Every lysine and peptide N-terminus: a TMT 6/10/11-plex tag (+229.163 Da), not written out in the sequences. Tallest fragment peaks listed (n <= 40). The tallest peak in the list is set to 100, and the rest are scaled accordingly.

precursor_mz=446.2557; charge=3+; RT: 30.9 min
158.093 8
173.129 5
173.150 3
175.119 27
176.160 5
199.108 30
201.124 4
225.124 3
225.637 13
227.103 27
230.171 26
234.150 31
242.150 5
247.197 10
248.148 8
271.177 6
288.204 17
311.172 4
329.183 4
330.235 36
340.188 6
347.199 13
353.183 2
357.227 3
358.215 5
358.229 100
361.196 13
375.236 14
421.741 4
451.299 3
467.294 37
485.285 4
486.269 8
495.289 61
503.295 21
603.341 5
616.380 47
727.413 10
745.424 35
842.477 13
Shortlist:
1. QHPELQSLR (99%)
PTMs: only the fixed ones
Calculated mass: 1335.7462 Da
Intensity explained: 86%
Source protein: Atlastin (atl, Q9VC57)
Location: 221-229
Protein's organism: Drosophila melanogaster
Stretches of unproven order: none
Ions assigned: 158.093: y1-17; 173.129: internal SL-28; 175.119: y1; 199.108: internal PE-28; 201.124: internal SL; 227.103: internal PE; 230.171: whole tag; 242.150: internal LQ; 248.148: b2^2+; 271.177: y2-17; 288.204: y2; 311.172: internal LQS-18; 329.183: internal LQS; 330.235: a1; 340.188: internal PEL; 357.227: y3-18; 358.229: b1; 361.196: b4^2+; 375.236: y3; 421.741: y7^2+; 467.294: a2; 485.285: y4-18; 486.269: y4-17; 495.289: b2; 503.295: y4; 616.380: y5; 727.413: y6-18; 745.424: y6; 842.477: y7

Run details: Organism of origin: Drosophila melanogaster. Recorded for this sample: run type: fraction series; strain: w1118; material: thorax (skeletal muscle), male; mixed conditions: age 1 week and 8 weeks; fraction: 9. The peptides result from digestion with trypsin. Peptides were fragmented with HCD and the spectra were recorded on Orbitrap Fusion.